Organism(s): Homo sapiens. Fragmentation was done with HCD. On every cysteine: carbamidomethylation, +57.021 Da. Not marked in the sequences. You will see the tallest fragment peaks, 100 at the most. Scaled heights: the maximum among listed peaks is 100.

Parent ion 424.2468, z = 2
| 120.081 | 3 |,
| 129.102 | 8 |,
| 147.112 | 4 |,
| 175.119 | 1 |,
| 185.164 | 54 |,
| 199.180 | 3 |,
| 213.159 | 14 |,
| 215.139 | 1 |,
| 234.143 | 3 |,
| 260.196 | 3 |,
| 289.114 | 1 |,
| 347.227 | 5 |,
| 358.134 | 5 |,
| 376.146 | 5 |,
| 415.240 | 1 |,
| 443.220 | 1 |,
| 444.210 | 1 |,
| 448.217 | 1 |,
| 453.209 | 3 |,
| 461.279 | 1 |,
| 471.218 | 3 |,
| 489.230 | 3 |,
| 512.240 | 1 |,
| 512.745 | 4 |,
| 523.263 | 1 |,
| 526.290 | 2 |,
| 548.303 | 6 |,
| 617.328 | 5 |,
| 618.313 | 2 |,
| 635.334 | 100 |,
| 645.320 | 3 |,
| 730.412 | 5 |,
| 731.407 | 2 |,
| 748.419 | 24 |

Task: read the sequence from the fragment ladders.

The precursor is at m/z 424.2468, its charge is 2+, and its neutral mass is 846.479 Da.

Stepping through the y ions from the C-terminus, beginning from water plus a proton (19.018):
y1 147.112: +128.094 = K
y2 260.196: +113.084 = L/I
y3 347.227: +87.031 = S
y5 548.303: +201.076 = perhaps N + S (order unknown)
y6 635.334: +87.031 = S
y7 748.419: +113.085 = L/I
Step from the final y ion to the whole peptide (MH+): 99.07 = V

Putting the steps together: VLS[201.076 Da]SLK. This is not a full sequence. I and L are not distinguished.

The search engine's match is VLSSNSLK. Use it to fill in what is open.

Gap 201.076 -> SN (201.075)
Peptide mass: 846.481 Da (calculated).

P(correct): 0.99
Fragment ions: 129.102: y(1)-18; 147.112: y(1); 185.164: a(2); 213.159: b(2); 260.196: y(2); 289.114: internal SSN; 347.227: y(3); 376.146: internal SSNS; 415.240: p-18^2; 548.303: y(5); 617.328: y(6)-18; 618.313: y(6)-17; 635.334: y(6); 730.412: y(7)-18; 748.419: y(7)